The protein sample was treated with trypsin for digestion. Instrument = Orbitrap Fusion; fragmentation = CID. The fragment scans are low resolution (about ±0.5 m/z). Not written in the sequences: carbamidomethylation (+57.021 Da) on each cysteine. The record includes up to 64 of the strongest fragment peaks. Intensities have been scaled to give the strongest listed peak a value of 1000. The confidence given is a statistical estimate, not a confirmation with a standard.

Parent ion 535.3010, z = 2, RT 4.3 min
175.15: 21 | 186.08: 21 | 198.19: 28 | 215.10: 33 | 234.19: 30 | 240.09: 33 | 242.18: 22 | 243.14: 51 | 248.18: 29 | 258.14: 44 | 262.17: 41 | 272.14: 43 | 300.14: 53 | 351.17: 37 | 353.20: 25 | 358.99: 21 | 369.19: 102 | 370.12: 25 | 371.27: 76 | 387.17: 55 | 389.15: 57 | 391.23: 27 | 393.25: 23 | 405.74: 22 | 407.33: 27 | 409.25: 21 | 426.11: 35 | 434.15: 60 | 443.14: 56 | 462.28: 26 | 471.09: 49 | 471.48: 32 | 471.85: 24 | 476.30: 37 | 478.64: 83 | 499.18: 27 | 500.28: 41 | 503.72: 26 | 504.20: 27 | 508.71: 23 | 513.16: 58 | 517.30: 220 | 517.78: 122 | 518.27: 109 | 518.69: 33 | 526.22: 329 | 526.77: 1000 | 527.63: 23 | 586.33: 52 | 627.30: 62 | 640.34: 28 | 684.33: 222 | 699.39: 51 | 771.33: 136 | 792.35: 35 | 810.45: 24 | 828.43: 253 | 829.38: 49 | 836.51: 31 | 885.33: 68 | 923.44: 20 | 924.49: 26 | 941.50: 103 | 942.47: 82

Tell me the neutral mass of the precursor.
1068.587 Da, from (m/z − 1.00728) × 2.

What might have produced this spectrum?
KIEISQHSK
Confidence: 0.99

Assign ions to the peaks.
234.19 is y2, 242.18 is b2, 499.18 is y4, 526.77 is parent-H2O²⁺, 586.33 is y5, 810.45 is y7-H2O, 828.43 is y7, 829.38 is y7 iso1, 836.51 is b7, 924.49 is y8-NH3, 941.50 is y8

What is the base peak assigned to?
The m/z 526.77 peak is parent-H2O²⁺, meaning the whole peptide after loss of water.